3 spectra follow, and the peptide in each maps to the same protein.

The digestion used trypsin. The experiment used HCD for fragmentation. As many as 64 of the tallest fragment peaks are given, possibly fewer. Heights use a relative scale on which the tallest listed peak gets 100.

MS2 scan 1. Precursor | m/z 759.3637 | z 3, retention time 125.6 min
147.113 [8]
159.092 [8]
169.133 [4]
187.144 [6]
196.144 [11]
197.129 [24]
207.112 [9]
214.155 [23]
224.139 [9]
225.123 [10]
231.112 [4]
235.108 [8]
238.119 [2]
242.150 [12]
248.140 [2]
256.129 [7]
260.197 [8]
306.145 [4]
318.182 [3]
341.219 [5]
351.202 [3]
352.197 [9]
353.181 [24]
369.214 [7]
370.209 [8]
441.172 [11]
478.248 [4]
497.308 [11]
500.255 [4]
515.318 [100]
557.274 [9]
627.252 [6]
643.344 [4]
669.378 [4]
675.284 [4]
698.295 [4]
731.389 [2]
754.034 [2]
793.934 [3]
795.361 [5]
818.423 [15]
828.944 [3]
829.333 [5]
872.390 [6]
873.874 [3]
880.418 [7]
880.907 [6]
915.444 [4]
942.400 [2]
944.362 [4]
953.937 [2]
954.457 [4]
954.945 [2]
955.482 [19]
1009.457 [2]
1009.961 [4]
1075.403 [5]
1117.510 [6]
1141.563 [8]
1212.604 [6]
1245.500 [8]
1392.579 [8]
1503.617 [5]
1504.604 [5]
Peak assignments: y1 147.11 | y2 260.20 | y5 515.32 | y7 731.39 | y9 955.48 | y9²⁺ 478.25 | y10 1141.56 | y11 1212.60 | y14²⁺ 795.36 | y16²⁺ 880.42 | y17²⁺ 953.94 | b2 242.15 | b3 370.21 | b7 818.42 | y5-H2O 497.31 | y18-NH3²⁺ 1009.46 | b2-H2O 224.14 | b2-NH3 225.12 | b3-H2O 352.20 | b3-NH3 353.18 | b4-NH3 500.26 | b5-NH3 557.27 | b6-H2O 669.38 | b8-H2O 915.44 | b10-H2O 1117.51 | b15-H2O²⁺ 872.39 | a2 214.16 | internal-PGT-H2O 238.12 | internal-PGT 256.13 | internal-FGL 318.18 | internal-PGTI 369.21 | internal-HSTD 441.17 | immonium W 159.09 | y18-NH3²⁺ isotope 1009.96
Candidate: QLQFGLMDMAWHSTDPGTIK
Estimated probability: 0.99

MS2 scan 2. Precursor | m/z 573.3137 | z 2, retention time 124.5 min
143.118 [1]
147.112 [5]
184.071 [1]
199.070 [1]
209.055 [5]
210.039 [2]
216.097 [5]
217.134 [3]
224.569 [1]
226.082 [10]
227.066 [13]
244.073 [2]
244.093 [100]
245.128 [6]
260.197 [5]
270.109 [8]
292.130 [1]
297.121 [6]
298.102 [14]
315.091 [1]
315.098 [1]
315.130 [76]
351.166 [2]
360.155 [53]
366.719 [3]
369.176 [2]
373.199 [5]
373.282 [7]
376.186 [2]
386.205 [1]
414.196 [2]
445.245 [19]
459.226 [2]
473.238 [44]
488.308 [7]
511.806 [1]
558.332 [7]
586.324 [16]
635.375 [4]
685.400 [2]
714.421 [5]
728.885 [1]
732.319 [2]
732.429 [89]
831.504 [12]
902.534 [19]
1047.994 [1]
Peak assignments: y1 147.11 | y2 260.20 | y3 373.28 | y4 488.31 | y5 635.38 | y6 732.43 | y6²⁺ 366.72 | y7 831.50 | y8 902.53 | b2 244.09 | b3 315.13 | b4 414.20 | y6-H2O 714.42 | b2-H2O 226.08 | b2-NH3 227.07 | b3-H2O 297.12 | b3-NH3 298.10 | a2 216.10 | a4 386.21 | internal-PF-CO 217.13 | internal-PF 245.13 | internal-PFD 360.16 | internal-FDL 376.19 | internal-VPFD 459.23 | internal-PFDL 473.24 | internal-PFDLI 586.32
Candidate: DQAVPFDLIK
Estimated probability: 0.99

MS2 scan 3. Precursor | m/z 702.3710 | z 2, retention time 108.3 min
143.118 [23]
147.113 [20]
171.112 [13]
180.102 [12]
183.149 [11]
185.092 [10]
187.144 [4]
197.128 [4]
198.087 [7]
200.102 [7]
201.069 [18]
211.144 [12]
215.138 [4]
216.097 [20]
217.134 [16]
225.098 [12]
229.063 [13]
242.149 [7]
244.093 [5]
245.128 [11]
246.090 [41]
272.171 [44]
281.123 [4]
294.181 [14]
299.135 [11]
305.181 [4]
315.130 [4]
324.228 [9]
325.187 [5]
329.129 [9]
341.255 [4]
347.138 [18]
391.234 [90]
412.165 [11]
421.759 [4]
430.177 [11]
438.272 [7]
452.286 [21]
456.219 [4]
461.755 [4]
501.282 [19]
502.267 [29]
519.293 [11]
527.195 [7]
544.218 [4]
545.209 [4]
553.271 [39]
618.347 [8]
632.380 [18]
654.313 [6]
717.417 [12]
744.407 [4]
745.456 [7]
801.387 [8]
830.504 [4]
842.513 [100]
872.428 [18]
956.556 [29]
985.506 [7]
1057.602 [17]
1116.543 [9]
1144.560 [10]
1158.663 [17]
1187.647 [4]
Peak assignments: y1 147.11 | y2 294.18 | y3 391.23 | y4 519.29 | y5 632.38 | y6 745.46 | y7 842.51 | y7²⁺ 421.76 | y8 956.56 | y9 1057.60 | b2 246.09 | b3 347.14 | y4-H2O 501.28 | y4-NH3 502.27 | b2-NH3 229.06 | b3-H2O 329.13 | b4-H2O 430.18 | b5-H2O 544.22 | internal-PL-CO 183.15 | internal-NT-H2O 198.09 | internal-PL 211.14 | internal-NT 216.10 | internal-PF-CO 217.13 | internal-LQ 242.15 | internal-PF 245.13 | internal-PLL 324.23 | internal-NPL 325.19 | internal-NPLL 438.27 | internal-PLLQ 452.29
Candidate: MNTTNPLLQPFK
Estimated probability: 0.99

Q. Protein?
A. Peptidase M3 (B9G79_03510, A0A1Z3ND55, Bdellovibrio bacteriovorus).

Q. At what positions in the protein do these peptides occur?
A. MNTTNPLLQPFK (1-12), DQAVPFDLIK (15-24), QLQFGLMDMAWHSTDPGTIK (552-571).

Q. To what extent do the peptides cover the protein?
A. 6% of the sequence (42 out of 679 residues).